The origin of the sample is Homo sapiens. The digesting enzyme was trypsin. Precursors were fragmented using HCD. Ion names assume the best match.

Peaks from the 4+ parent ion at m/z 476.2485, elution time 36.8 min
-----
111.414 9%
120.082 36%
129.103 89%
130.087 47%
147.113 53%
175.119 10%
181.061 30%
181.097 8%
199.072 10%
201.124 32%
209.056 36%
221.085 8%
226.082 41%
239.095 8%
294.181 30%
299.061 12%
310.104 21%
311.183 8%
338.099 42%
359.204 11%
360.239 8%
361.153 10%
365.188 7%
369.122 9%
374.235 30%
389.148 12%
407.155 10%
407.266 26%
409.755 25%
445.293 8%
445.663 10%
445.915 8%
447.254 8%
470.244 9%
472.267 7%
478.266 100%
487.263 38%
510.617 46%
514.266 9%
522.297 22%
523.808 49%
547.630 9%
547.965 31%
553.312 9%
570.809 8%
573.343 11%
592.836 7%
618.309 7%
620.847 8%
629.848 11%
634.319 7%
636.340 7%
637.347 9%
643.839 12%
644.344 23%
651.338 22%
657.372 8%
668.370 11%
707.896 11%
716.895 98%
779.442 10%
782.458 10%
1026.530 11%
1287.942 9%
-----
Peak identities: 120.082: immonium F, 129.103: y1-H2O, 130.087: y1-NH3, 147.113: y1, 226.082: b2-H2O, 294.181: y2, 311.183: int. PGR, 407.266: y3, 445.915: y11+++, 478.266: y12+++, 510.617: y13+++, 522.297: y4, 553.312: int. PGREL, 651.338: y5, 668.370: y11++, 707.896: y12-H2O++, 716.895: y12++, 779.442: y6
Top hit: ENEPPGRELTKEDLFK
Certainty: 0.99
Cleavages seen: 9 of 15
Organism: Homo sapiens
Residues the ladder does not order: E1-E3, G6-T10